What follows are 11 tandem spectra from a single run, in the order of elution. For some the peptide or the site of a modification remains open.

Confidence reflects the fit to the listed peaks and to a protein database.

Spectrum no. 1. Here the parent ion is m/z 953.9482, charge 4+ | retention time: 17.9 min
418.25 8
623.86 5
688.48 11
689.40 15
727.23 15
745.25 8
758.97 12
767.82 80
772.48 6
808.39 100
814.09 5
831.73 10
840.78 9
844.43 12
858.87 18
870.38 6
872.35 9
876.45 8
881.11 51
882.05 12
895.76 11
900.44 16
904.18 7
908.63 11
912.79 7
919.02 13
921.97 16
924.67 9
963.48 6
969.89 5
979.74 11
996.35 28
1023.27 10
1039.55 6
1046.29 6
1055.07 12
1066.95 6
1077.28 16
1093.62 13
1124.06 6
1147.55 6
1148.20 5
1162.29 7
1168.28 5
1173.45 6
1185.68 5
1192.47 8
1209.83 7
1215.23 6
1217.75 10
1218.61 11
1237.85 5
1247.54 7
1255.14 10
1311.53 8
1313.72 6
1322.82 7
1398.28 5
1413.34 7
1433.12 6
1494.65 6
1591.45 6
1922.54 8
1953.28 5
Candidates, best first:
- MLEDSESSYEPDELTKEMAHLEGLMKDLNAITTA with an M+1 precursor (strong, 85%)
- other (very weak, 15%)
Modified residues: none
Formula: C161H259N39O61S3
Calculated monoisotopic mass: 3810.7526 Da
Order taken from the database: M1-E10, P11-D12, L14-K16, E17-A19, M25-A34
Peak identities: {"767.82": "y21^3", "814.09": "y15^2", "881.11": "y24^3", "979.74": "y18^2", "1077.28": "y10", "1093.62": "b19^2", "1162.29": "b20^2", "1215.23": "y22^2", "1218.61": "b21^2", "1247.54": "y12", "1311.53": "b23^2", "1494.65": "b13-H2O"}

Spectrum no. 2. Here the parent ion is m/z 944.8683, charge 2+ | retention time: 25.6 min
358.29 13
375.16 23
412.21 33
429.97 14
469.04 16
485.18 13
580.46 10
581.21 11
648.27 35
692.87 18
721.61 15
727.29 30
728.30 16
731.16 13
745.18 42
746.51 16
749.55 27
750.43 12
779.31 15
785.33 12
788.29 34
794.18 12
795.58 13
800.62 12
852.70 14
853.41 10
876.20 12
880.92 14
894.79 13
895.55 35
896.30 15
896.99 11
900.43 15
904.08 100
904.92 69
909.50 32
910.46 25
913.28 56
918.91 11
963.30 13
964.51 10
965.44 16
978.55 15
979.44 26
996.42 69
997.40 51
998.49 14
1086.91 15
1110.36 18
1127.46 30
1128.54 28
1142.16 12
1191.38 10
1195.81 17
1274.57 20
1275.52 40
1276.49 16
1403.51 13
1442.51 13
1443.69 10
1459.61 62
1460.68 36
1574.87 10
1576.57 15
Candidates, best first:
- QGENGQ[Deamidated]M[Oxidation]MSC[Carbamidomethyl]TC[Carbamidomethyl]LGNGK (weak, 55%)
- QGEN[Deamidated]GQM[Oxidation]MSC[Carbamidomethyl]TC[Carbamidomethyl]LGNGK (weak, 40%)
The doubt is over which residue is modified.
Peak identities (first sequence): {"358.29": "y4-NH3", "375.16": "y4", "412.21": "b4-NH3", "469.04": "b5-NH3", "648.27": "y6", "745.18": "b7-NH3", "749.55": "y7", "750.43": "y7 isotope", "788.29": "y14^2", "852.70": "y15^2", "876.20": "b8-NH3", "880.92": "y16^2", "909.50": "y8", "963.30": "b9-NH3", "979.44": "y9-NH3", "996.42": "y9", "997.40": "y9 isotope", "1127.46": "y10", "1274.57": "y11", "1403.51": "y12", "1442.51": "y13-H2O", "1443.69": "y13-H2O isotope", "1574.87": "y14"}

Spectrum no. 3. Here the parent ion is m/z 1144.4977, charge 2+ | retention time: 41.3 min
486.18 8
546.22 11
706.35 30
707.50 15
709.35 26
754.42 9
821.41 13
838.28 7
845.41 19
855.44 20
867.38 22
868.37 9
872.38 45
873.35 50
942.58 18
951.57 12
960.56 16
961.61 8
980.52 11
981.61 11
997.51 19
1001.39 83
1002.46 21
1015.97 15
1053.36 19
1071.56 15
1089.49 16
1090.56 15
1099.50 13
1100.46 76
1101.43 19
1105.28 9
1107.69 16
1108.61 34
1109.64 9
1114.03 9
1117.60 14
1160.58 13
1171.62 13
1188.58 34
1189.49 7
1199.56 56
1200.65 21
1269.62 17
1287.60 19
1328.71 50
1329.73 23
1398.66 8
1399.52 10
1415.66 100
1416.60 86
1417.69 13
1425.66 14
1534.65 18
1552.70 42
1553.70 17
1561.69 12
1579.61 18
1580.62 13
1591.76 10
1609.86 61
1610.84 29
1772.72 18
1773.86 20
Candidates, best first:
- [Formyl]-TKEEYGHSEVVEYYC[Carbamidomethyl]NPR (moderate, 65%)
- TK[Formyl]EEYGHSEVVEYYC[Carbamidomethyl]NPR (very weak, 15%)
- T[Formyl]KEEYGHSEVVEYYC[Carbamidomethyl]NPR (very weak, 5%)
The doubt is over which residue is modified.
Peak identities (first sequence): {"546.22": "y4", "709.35": "y5", "845.41": "a7", "855.44": "b7-H2O or y6-NH3", "872.38": "y6", "873.35": "b7", "951.57": "y15^2", "960.56": "b8", "961.61": "b8 isotope", "1001.39": "y7", "1002.46": "y7 isotope", "1015.97": "y16^2", "1089.49": "b9", "1100.46": "y8", "1101.43": "y8 isotope", "1160.58": "a10", "1188.58": "b10", "1189.49": "b10 isotope", "1199.56": "y9", "1200.65": "y9 isotope", "1269.62": "b11-H2O", "1287.60": "b11", "1328.71": "y10", "1329.73": "y10 isotope", "1398.66": "b12-H2O or y11-NH3", "1399.52": "b12-NH3", "1415.66": "y11", "1534.65": "y12-H2O", "1552.70": "y12", "1553.70": "y12 isotope", "1561.69": "b13-H2O", "1579.61": "b13", "1580.62": "b13 isotope", "1591.76": "y13-H2O", "1609.86": "y13", "1610.84": "y13 isotope", "1772.72": "y14", "1773.86": "y14 isotope"}

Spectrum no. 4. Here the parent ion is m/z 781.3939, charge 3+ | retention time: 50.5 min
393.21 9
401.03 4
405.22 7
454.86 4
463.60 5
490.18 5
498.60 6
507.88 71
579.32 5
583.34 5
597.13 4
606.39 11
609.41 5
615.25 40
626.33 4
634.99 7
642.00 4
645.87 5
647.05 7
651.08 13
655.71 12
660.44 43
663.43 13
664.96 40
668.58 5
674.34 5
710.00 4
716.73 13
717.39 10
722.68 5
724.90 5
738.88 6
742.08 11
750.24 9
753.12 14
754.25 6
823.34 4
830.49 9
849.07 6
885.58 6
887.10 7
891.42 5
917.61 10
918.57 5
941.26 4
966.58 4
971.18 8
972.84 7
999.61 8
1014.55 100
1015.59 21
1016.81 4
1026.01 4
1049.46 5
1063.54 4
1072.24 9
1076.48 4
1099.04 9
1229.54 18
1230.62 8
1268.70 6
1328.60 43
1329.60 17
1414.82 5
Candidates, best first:
- VTTVASHTS[Formyl]DSDVPSGVTEVVVK (very weak, 10%)
- VTTVAS[Formyl]HTSDSDVPSGVTEVVVK (very weak, 10%)
- [Formyl]-VTTVASHTSDSDVPSGVTEVVVK (very weak, 10%)
- VTTVASHTSDS[Formyl]DVPSGVTEVVVK (very weak, 10%)
- other (weak, 60%)
The doubt is over which residue is modified.
Peak identities (first sequence): {"507.88": "y10^2", "606.39": "b12-H2O^2 or y12-NH3^2", "615.25": "b12^2 or y12^2", "655.71": "b13-H2O^2", "664.96": "b13^2", "674.34": "y6", "830.49": "y8", "885.58": "b18^2", "917.61": "y9", "918.57": "y9 isotope", "1014.55": "y10", "1015.59": "y10 isotope", "1229.54": "b12", "1230.62": "b12 isotope", "1328.60": "b13", "1329.60": "b13 isotope"}

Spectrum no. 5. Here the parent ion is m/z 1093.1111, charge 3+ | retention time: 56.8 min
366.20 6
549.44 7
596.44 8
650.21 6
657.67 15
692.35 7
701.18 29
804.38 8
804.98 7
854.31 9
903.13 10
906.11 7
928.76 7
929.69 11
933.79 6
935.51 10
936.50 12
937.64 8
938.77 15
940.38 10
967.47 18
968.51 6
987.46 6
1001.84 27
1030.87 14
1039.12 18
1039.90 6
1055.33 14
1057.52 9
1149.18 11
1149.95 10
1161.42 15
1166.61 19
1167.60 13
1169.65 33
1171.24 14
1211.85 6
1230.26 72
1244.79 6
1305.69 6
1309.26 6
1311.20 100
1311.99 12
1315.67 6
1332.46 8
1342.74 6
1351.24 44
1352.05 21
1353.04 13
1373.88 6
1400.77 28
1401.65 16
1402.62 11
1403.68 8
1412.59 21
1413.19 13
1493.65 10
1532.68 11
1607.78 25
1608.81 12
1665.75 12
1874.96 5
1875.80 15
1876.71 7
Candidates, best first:
- C[Carbamidomethyl]GPC[Carbamidomethyl]PAGFTGNGSHC[Carbamidomethyl]TDVNEC[Carbamidomethyl]NAHPC[Carbamidomethyl]FPR with an M+1 precursor (very weak, 35%)
- other (moderate, 65%)
Peak identities: {"701.18": "b14^2 or y17^3", "938.77": "b18^2 or y15^2", "987.46": "b10-H2O", "1400.77": "b14", "1875.80": "b18"}

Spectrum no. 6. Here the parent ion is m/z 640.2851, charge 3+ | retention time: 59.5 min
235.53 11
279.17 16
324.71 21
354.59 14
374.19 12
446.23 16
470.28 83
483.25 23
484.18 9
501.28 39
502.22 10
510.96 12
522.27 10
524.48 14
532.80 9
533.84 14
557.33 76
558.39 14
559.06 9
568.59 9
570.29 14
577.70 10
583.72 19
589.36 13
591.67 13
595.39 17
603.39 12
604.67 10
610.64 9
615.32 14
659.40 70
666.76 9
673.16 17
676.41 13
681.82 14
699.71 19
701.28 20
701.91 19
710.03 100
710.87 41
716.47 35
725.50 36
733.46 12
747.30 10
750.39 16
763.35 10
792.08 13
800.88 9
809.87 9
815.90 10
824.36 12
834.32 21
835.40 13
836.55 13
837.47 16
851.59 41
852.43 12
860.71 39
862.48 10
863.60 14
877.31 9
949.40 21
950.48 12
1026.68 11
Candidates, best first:
- AQTTVTC[Carbamidomethyl]MEN[Ammonia-loss]GWSPTPR (moderate, 65%)
- other (very weak, 35%)
Peak identities: {"470.28": "y4", "483.25": "b5-H2O", "484.18": "b5-H2O isotope", "501.28": "b5", "502.22": "b5 isotope", "557.33": "y5", "558.39": "y5 isotope", "659.40": "y11^2", "681.82": "b12^2", "710.03": "y12^2", "716.47": "b13-H2O^2", "725.50": "b13^2", "809.87": "y14^2", "824.36": "b15^2", "860.71": "y15^2"}

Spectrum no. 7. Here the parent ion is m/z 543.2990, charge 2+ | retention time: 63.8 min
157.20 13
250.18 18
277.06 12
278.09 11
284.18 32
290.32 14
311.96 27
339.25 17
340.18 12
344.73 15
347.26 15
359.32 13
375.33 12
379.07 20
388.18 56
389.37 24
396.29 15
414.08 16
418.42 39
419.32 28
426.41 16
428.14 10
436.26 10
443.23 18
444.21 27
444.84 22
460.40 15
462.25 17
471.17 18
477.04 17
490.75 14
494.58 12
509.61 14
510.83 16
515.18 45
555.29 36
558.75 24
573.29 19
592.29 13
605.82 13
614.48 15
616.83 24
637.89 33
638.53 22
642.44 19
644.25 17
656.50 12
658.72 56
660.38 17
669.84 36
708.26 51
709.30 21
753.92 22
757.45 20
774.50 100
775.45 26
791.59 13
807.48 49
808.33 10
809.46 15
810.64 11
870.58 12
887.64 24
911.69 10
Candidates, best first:
- [Formyl]-GILNEIKDR (strong, 85%)
- other (very weak, 15%)
Modified residues: formylation on the N-terminus
Formula: C46H80N14O16
Calculated monoisotopic mass: 1084.5877 Da
Order taken from the database: G1-I2
Peak identities: {"157.20": "y1-H2O", "284.18": "a3", "290.32": "y2", "388.18": "y6^2", "418.42": "y3", "426.41": "b4", "555.29": "b5", "642.44": "y5-H2O", "660.38": "y5", "774.50": "y6", "775.45": "y6 isotope", "870.58": "y7-NH3", "887.64": "y7", "911.69": "b8"}

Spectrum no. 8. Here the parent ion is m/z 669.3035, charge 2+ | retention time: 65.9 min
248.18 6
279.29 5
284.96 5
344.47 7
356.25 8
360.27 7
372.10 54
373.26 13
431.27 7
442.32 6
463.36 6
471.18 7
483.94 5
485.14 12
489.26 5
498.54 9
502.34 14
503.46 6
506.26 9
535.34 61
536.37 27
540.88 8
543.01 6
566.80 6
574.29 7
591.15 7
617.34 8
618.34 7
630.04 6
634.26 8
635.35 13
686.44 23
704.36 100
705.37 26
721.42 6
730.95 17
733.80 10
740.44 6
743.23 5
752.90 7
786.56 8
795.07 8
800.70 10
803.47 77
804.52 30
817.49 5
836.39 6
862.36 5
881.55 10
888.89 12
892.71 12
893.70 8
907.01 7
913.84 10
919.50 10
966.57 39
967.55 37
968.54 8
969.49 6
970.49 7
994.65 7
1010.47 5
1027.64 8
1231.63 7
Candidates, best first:
- [Formyl]-DDLYVSDAFHK (strong, 85%)
- other (very weak, 15%)
Modified residues: formylation on the N-terminus
Formula: C60H84N14O21
Calculated monoisotopic mass: 1336.5935 Da
Order taken from the database: D1-L3, F9-K11
Peak identities: {"372.10": "b3", "373.26": "b3 isotope", "431.27": "y3", "483.94": "y8^2", "502.34": "y4", "503.46": "y4 isotope", "535.34": "b4", "536.37": "b4 isotope", "617.34": "y5", "634.26": "b5", "686.44": "y6-H2O", "704.36": "y6", "705.37": "y6 isotope", "721.42": "b6", "786.56": "y7-NH3", "803.47": "y7", "804.52": "y7 isotope", "836.39": "b7", "966.57": "y8"}

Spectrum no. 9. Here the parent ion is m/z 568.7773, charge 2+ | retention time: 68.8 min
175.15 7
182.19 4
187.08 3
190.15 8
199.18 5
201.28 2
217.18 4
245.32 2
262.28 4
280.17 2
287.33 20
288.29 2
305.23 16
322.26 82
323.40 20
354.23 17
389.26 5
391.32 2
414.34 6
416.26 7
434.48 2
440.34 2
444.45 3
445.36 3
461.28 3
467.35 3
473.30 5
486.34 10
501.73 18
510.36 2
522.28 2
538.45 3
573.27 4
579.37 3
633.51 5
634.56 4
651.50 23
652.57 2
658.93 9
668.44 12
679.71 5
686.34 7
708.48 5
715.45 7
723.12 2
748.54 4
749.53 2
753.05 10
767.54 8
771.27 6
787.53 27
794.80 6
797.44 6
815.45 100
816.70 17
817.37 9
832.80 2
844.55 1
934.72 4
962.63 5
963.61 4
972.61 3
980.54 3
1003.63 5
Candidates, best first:
- [Formyl]-WRDSLEFR (strong, 90%)
Modified residues: formylation on the N-terminus
Formula: C51H73N15O15
Calculated monoisotopic mass: 1135.5411 Da
Order taken from the database: W1-D3
Peak identities: {"175.15": "y1", "187.08": "a1", "287.33": "b4^2", "305.23": "y2-NH3", "322.26": "y2", "354.23": "b2-NH3", "486.34": "b3", "573.27": "b4", "651.50": "y5", "652.57": "y5 isotope", "668.44": "b5-H2O", "686.34": "b5", "787.53": "a6", "797.44": "b6-H2O", "815.45": "b6", "962.63": "b7"}

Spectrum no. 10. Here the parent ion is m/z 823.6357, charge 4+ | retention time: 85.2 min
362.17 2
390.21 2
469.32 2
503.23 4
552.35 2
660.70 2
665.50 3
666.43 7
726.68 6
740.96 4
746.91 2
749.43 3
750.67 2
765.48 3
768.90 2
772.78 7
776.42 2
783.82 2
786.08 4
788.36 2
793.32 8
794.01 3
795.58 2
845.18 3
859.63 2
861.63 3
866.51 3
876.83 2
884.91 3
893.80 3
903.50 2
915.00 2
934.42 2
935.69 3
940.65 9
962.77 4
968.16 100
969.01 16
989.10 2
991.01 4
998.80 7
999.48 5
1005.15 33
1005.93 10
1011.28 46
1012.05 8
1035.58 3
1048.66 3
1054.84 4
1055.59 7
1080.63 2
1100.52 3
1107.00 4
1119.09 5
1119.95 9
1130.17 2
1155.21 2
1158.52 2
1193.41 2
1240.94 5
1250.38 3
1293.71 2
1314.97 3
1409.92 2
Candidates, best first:
- FLEPFDIDDHQQVHC[Carbamidomethyl]PYDQLQIYANGK with an M+1 precursor (moderate, 75%)
- other (very weak, 25%)
Peak identities: {"362.17": "a3", "390.21": "b3", "665.50": "y6", "749.43": "b6", "793.32": "y7", "861.63": "b14^2", "903.50": "y15^2", "1005.15": "y25-H2O^3 or y25-NH3^3", "1011.28": "y25^3", "1119.95": "b18-H2O^2"}

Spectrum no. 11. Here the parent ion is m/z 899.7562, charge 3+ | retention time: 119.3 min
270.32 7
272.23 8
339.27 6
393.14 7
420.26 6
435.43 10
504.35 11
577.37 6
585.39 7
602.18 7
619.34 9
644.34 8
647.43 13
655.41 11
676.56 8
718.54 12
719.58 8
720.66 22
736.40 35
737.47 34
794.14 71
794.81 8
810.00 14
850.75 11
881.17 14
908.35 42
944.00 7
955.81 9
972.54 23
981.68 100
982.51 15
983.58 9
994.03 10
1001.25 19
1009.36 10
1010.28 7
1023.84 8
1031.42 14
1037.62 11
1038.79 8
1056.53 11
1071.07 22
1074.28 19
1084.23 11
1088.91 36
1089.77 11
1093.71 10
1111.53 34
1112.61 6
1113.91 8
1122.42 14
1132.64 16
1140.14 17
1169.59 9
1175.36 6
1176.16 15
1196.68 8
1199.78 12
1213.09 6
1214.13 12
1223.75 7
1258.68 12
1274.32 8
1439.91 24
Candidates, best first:
- [Formyl]-GVYSSDVFDIFPGTYQTLEMFPR (very weak, 30%)
- other (moderate, 70%)
Peak identities: {"272.23": "y2", "435.43": "b4", "504.35": "b5-H2O", "619.34": "b6-H2O", "720.66": "y12^2", "736.40": "b7", "794.14": "y13^2", "850.75": "y14^2", "908.35": "y15^2", "972.54": "y16-H2O^2", "981.68": "y16^2", "1001.25": "b18-H2O^2", "1031.42": "y17^2", "1088.91": "y18^2", "1111.53": "b10", "1112.61": "b10 isotope", "1140.14": "b20^2", "1258.68": "b11", "1439.91": "y12"}

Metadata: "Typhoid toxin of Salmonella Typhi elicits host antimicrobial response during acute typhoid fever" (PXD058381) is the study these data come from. Organism: Homo sapiens. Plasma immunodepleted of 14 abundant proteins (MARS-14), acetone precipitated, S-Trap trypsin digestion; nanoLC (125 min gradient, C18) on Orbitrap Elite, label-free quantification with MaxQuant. Experimental condition: material: blood plasma, immunodepleted of 14 abundant proteins. Digestion protease: trypsin. Tandem mass spectra were obtained on LTQ Orbitrap Elite by means of CID fragmentation. Fragments were measured at unit resolution, so match them within 0.5 m/z.